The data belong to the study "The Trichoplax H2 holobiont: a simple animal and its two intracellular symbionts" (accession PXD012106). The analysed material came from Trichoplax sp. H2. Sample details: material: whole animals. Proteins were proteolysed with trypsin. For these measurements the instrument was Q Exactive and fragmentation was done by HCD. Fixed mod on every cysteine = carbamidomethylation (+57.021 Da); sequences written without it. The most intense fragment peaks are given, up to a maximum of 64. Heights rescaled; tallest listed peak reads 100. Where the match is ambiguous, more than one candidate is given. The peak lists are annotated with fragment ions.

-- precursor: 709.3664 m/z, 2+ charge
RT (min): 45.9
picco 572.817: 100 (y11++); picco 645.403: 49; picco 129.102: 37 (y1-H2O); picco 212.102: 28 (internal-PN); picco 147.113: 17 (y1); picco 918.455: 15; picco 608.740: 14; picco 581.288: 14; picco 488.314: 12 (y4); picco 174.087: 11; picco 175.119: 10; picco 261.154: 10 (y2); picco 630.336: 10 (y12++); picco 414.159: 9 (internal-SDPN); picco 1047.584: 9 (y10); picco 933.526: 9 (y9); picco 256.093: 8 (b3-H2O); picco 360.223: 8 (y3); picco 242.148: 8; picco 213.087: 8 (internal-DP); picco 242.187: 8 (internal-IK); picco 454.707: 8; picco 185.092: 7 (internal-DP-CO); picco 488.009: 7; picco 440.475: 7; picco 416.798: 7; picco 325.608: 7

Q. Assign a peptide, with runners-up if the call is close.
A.
* ASDPNSSSAIKVNK | very high, 99%